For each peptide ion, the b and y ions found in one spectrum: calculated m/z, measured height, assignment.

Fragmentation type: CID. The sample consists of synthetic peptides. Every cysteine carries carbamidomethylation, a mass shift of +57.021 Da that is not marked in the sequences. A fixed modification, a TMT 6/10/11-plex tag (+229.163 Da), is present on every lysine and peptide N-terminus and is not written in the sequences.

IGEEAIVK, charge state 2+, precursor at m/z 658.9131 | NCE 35
343.254	340	b(1)
376.276	739	y(1)
400.276	140	b(2)
475.344	749	y(2)
487.790	10	y(7)²⁺
529.318	719	b(3)
588.428	350	y(3)
729.398	529	b(5)
788.508	539	y(5)
842.482	689	b(6)
917.551	110	y(6)
941.551	529	b(7)
974.572	999	y(7)

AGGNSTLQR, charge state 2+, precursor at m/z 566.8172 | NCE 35
175.119	321	y(1)
301.207	268	b(1)
302.674	36	y(5)²⁺
303.178	71	y(2)
358.229	143	b(2)
359.696	36	y(6)²⁺
388.206	18	y(7)²⁺
415.250	178	b(3)
416.262	214	y(3)
416.717	54	y(8)²⁺
517.309	410	y(4)
529.293	606	b(4)
604.341	161	y(5)
616.325	285	b(5)
717.373	714	b(6)
718.384	268	y(6)
775.406	357	y(7)
830.457	696	b(7)
832.427	624	y(8)
958.516	999	b(8)

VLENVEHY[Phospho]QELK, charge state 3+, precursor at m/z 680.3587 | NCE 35
329.239	50	b(1)
376.276	260	y(1)
442.323	40	b(2)
489.360	300	y(2)
495.249	10	y(5)²⁺
525.793	360	b(7)²⁺
563.778	500	y(6)²⁺
571.365	110	b(3)
618.402	230	y(3)
628.300	60	y(7)²⁺
647.308	999	b(8)²⁺
685.408	100	b(4)
711.337	270	b(9)²⁺
734.855	100	y(9)²⁺
746.461	280	y(4)
775.858	539	b(10)²⁺
784.477	180	b(5)
799.377	20	y(10)²⁺
832.400	160	b(11)²⁺
855.919	90	y(11)²⁺
913.519	529	b(6)
989.491	270	y(5)
1050.578	40	b(7)
1126.550	30	y(6)
1293.608	10	b(8)